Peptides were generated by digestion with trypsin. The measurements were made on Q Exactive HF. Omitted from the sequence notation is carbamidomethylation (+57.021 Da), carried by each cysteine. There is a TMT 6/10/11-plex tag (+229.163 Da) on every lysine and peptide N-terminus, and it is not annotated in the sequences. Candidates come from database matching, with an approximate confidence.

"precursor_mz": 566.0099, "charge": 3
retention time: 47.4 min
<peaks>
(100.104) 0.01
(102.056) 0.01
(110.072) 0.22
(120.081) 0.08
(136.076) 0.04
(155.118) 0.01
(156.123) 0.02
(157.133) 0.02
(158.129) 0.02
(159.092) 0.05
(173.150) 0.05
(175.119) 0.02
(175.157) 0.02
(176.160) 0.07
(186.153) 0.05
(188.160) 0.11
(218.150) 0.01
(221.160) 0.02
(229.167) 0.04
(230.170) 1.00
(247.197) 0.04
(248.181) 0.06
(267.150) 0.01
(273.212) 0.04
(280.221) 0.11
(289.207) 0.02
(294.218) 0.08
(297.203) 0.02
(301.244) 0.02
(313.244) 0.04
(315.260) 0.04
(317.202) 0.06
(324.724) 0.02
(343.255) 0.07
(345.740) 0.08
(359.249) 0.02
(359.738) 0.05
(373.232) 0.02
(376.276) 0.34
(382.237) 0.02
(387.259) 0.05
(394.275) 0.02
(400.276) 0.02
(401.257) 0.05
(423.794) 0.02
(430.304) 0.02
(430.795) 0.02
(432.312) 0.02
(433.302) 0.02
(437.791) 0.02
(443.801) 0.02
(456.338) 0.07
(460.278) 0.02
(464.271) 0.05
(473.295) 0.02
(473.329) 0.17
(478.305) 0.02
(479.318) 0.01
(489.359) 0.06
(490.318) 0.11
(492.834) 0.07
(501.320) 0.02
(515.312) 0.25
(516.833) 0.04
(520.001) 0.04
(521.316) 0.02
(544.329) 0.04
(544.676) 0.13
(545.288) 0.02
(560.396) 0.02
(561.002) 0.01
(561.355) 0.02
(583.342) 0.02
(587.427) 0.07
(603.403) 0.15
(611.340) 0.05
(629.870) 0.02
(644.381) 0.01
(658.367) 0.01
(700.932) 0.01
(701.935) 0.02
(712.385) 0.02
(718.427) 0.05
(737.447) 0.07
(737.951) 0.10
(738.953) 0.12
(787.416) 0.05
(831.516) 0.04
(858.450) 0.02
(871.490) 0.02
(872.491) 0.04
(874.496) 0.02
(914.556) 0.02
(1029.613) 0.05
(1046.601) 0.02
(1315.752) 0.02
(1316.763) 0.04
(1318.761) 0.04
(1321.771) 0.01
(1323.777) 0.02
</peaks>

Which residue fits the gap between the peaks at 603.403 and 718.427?
The residue mass of aspartate (D) is 115.027, which matches the gap of 115.024.

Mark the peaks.
230.17 = tag ion, 294.22 = b1++, 359.25 = y1-NH3, 359.74 = b2++, 376.28 = y1, 473.30 = y2-NH3, 490.32 = y2, 544.68 = precursor-CH4SO+++, 587.43 = b1, 603.40 = y3, 718.43 = y4, 831.52 = y5, 914.56 = y6-CH4SO, 1029.61 = b5-CH4SO

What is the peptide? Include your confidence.
KMM[+15.9949]LDLNK, very likely; else KM[+15.9949]MLDLNK, long shot
The site of the modification is ambiguous.

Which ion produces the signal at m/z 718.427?
Peak m/z 718.427 -> y4: the last 4 residues (DLNK), charge 1+.